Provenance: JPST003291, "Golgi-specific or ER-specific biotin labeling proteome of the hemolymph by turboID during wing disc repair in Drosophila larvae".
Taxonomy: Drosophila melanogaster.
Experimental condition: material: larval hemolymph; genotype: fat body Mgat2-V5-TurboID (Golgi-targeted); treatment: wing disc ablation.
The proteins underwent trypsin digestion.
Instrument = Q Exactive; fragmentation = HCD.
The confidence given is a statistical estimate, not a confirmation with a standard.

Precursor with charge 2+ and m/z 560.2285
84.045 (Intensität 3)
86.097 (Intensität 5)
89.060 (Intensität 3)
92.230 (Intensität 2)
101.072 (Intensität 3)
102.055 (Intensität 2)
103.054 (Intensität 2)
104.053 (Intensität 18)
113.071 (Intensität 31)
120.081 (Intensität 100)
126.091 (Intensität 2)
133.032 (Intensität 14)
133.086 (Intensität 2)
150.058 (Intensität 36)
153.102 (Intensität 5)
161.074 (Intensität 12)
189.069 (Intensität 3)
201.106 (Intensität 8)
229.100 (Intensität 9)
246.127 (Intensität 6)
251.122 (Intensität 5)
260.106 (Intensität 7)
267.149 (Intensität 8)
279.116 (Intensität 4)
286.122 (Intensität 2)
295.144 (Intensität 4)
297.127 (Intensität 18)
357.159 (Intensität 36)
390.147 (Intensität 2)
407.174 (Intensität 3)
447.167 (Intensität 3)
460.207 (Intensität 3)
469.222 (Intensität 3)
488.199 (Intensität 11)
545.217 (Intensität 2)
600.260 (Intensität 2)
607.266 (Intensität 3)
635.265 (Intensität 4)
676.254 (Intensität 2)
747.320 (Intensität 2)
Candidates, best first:
1. GMPMQMFFM 0.99
Formula: C50H74N10O11S4; Monoisotopic mass: 1118.4421 Da; Explained intensity: 74%; Measured neutral mass: 1118.442 Da
Peak labels:
ion	m/z
immonium F	120.081
int. PMQ	357.159
y_1	150.058
immonium M	104.053
y_2	297.127
a_2	161.074
int. MPMQ	488.199
int. MP	229.100
int. FF-CO	267.149
int. MP-CO	201.106
int. MQ	260.106
y_2-H2O	279.116
int. PMQMF	635.265
int. FF	295.144
immonium Q	101.072
b_2	189.069
int. QMF	407.174
immonium Q-NH3	84.045
b_5	545.217
b_3	286.122